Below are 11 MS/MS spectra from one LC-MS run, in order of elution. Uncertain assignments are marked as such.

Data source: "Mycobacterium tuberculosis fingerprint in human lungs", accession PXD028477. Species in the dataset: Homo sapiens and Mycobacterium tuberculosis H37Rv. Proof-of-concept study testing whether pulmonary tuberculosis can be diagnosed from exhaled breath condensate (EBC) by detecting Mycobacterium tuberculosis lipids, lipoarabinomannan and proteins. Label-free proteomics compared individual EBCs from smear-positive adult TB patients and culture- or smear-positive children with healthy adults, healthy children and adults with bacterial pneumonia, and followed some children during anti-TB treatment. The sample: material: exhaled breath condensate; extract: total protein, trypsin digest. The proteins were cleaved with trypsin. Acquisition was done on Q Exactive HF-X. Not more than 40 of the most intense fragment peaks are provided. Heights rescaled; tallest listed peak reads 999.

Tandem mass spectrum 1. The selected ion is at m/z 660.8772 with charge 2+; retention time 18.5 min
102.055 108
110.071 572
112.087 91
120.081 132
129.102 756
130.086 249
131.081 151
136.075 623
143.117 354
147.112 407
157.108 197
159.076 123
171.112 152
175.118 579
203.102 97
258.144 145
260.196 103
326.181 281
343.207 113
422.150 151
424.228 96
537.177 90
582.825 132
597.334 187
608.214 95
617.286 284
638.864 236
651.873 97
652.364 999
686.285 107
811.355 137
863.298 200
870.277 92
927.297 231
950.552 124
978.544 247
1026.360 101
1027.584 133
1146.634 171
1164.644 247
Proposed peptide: RHQQTITIPAR (good)
Explained peaks: imm. H (110.071), imm. R-NH3 (112.087), y1-H2O (157.108), y1 (175.118), y3-NH3 (326.181), y3 (343.207), b7-H2O++ (424.228), y10++ (582.825), precursor-H2O++ (651.873), precursor-NH3++ (652.364), a8 (950.552), b8 (978.544), y9 (1027.584), b10 (1146.634), y10 (1164.644)

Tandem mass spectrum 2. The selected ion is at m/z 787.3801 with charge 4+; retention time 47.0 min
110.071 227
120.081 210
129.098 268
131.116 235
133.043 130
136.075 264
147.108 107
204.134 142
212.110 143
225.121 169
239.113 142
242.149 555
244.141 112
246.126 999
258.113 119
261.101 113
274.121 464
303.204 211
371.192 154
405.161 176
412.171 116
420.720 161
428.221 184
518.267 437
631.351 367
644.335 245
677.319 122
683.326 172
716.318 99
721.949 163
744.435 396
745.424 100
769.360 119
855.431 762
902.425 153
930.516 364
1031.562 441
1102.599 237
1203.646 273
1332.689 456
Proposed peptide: C[+57.0215]LMEGAGDVAFVKHSTVFDNLPNPEDRK (tentative)
Explained peaks: imm. H (110.071), imm. F (120.081), a1 (133.043), a2 (246.126), b2 (274.121), b3 (405.161), y7++ (428.221), y5 (644.335), y7 (855.431)

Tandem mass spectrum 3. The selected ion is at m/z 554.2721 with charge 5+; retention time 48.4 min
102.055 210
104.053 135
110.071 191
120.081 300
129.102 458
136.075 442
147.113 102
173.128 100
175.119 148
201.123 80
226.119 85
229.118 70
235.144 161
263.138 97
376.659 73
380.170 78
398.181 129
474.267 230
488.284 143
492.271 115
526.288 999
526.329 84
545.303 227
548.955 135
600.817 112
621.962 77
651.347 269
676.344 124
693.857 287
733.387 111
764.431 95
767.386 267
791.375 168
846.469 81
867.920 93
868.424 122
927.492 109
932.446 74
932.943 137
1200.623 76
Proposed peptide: AMKDHAILGNIGHFDNEIDMAGLER (good)
Explained peaks: imm. E (102.055), imm. M (104.053), imm. H (110.071), imm. F (120.081), y1 (175.119), y4 (474.267), y5 (545.303), b17+++ (621.962), y6 (676.344), b7 (767.386), y7 (791.375), b16++ (867.920), b16++ isotope (868.424), b17++ (932.446), b17++ isotope (932.943)

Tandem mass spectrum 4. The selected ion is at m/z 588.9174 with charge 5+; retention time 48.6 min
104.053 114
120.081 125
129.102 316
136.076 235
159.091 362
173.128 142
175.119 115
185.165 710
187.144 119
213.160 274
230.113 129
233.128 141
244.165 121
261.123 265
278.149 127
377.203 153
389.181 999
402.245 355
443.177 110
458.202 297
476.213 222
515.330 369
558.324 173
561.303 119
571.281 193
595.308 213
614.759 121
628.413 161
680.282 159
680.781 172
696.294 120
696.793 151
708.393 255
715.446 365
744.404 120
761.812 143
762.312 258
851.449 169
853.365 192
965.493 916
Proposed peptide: EALKLKEGAHYLVWGVSSDLWGEKPK (tentative)
Explained peaks: y1-H2O (129.102), imm. Y (136.076), imm. W (159.091), y2 (244.165), y5 (558.324), y6 (744.404)

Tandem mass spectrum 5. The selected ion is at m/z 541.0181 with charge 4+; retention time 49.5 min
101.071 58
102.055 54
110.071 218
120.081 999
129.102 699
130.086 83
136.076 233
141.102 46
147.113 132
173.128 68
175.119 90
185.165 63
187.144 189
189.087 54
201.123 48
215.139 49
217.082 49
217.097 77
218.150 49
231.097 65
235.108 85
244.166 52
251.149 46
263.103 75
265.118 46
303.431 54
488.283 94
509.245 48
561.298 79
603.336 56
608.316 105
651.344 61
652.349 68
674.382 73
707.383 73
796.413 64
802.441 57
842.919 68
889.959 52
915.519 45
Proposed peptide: FDTISEKTSDQIHFFFAK (good)
Explained peaks: imm. Q (101.071), imm. E (102.055), imm. H (110.071), imm. F (120.081), y1-H2O (129.102), y1-NH3 (130.086), y1 (147.113), y2-NH3 (201.123), y2 (218.150), a2 (235.108), b2 (263.103), y6 (796.413), y14++ (842.919)

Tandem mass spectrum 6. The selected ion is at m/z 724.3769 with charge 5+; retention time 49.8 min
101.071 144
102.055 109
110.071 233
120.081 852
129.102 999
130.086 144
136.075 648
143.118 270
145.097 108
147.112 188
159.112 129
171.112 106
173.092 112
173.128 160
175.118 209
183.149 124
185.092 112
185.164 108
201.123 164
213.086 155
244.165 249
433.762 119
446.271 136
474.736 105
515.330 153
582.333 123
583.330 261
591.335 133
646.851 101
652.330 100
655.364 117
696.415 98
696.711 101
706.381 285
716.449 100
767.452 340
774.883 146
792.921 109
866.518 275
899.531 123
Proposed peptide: ATSIVKWISKQQNC[+57.0215]QGGFSSTQDTVVALHALSR (good)
Explained peaks: imm. Q (101.071), imm. H (110.071), imm. F (120.081), int VA-CO (143.118), a2 (145.097), int VA (171.112), b2 (173.092), int SI-CO (173.128), y1 (175.118), int SI (201.123), y8++ (433.762), y4 (446.271), y11-H2O++ (582.333), y5 (583.330), y11++ (591.335), y12-NH3++ (646.851), y12++ (655.364), y6 (696.415), y7 (767.452), y15++ (792.921), y8 (866.518), b8 (899.531)

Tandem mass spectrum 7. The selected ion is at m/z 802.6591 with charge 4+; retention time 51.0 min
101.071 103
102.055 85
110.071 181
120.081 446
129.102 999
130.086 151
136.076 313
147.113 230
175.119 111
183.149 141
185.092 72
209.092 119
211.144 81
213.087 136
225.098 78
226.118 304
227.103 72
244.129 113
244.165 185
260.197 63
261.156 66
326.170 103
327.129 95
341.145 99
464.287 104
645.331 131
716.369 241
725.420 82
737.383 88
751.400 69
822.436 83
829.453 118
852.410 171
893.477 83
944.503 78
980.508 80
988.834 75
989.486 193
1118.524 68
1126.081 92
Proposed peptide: DKPDNFQLFQSPHGKDLLFKDSADGFLK (good)
Explained peaks: imm. Q (101.071), imm. H (110.071), imm. F (120.081), y1-H2O (129.102), y1-NH3 (130.086), y1 (147.113), b2-H2O (226.118), b2-NH3 (227.103), b2 (244.129), y2 (260.197), int PDN (327.129), y4 (464.287), y7 (737.383), y8 (852.410), y17++ (944.503), y9 (980.508), y26+++ (988.834)

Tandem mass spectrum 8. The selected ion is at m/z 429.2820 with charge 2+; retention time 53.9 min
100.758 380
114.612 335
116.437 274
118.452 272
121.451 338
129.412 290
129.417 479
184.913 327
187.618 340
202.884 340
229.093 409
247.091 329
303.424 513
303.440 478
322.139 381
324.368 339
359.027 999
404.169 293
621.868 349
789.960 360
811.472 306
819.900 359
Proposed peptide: NNLKKLK (speculative); NNIKKLK (speculative)
Explained peaks, assuming the first: b2 (229.093)

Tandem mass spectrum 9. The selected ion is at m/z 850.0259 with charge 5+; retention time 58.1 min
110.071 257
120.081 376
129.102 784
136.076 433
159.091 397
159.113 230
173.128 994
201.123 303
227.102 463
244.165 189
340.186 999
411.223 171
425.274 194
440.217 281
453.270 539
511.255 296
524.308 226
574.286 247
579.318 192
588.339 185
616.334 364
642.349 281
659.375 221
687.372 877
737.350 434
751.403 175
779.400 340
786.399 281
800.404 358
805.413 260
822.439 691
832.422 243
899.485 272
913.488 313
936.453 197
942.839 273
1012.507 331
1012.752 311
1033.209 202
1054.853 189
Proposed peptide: TVGGKEDVIWELLNHAQEHFGKDKPDNFQLFQSPHGK (tentative)
Explained peaks: imm. H (110.071), imm. F (120.081), y1-H2O (129.102), imm. W (159.091), a2 (173.128), b2 (201.123), b8 (786.399), y7 (800.404), b9 (899.485), y8 (913.488)

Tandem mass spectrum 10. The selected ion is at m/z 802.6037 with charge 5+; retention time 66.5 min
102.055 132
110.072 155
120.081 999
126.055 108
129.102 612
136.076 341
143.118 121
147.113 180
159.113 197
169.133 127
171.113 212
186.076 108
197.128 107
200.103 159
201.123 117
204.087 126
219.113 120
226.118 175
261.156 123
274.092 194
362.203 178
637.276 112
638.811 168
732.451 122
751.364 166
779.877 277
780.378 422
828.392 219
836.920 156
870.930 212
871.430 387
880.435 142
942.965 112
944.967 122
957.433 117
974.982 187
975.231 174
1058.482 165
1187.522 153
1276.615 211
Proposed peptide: LGAC[+57.0215]NDTLQQLMEVFKFDTISEKTSDQIHFFFAK (tentative)
Explained peaks: imm. E (102.055), imm. H (110.072), imm. F (120.081), y1-H2O (129.102), a2 (143.118), y1 (147.113), b2 (171.113), y2-NH3 (201.123)

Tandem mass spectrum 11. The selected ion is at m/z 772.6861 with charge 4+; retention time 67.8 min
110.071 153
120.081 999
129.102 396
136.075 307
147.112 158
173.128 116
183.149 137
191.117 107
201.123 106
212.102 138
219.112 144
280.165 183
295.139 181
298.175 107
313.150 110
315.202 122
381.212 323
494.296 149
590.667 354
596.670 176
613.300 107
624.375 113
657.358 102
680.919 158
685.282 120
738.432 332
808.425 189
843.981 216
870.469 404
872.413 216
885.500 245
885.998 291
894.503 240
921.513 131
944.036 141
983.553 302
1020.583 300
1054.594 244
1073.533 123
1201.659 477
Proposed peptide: GSHGKIVELVKVLDPNTVFALVNYISFK (firm)
Explained peaks: imm. H (110.071), imm. F (120.081), y1-H2O (129.102), imm. Y (136.075), y1 (147.112), int TV-CO (173.128), int FA-CO (191.117), int TV (201.123), int PN (212.102), int FA (219.112), int PNT-H2O (295.139), int PNT (313.150), y3 (381.212), y4 (494.296), b17+++ (596.670), b12++ (624.375), y5 (657.358), b13++ (680.919), b14++ (738.432), b8 (808.425), b16++ (843.981), y7 (870.469), b17-H2O++ (885.500), b17-H2O++ isotope (885.998), b17++ (894.503), b9 (921.513), b18++ (944.036), y8 (983.553), b10 (1020.583), y9 (1054.594), y10 (1201.659)